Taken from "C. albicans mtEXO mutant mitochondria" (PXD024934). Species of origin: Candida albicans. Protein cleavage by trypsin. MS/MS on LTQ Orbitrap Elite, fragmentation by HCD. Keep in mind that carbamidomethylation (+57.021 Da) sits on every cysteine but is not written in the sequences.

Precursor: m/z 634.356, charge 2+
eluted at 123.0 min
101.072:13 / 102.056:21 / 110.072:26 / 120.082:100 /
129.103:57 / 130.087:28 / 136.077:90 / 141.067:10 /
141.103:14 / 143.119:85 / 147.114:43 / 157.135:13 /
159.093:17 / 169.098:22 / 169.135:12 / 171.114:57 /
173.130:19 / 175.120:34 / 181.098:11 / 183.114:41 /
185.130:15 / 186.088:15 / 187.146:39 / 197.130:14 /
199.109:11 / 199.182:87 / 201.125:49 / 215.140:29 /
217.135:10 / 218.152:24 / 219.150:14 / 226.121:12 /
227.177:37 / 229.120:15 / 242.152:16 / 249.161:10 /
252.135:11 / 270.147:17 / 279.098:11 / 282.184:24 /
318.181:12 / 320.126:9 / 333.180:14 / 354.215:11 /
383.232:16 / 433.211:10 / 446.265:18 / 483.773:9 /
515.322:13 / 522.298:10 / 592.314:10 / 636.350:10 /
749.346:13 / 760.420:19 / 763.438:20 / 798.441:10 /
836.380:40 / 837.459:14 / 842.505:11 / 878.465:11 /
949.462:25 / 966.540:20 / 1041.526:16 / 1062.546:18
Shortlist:
1. LLYDFGIIDAK [99%]
Modifications: none
Intensity explained: 40%
Cleavages seen: 7 of 10
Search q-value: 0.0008
Protein's organism: Candida albicans
Neutral mass: 1266.697 Da
Ions assigned:
  120.082 imm F
  129.103 y1-H2O
  130.087 y1-NH3
  136.077 imm Y
  147.114 y1
  199.182 a2
  201.125 y2-NH3
  218.152 y2
  227.177 b2
  320.126 internal-DFG
  333.180 y3
  433.211 internal-DFGI
  446.265 y4
  763.438 y7
  878.465 y8
  1041.526 y9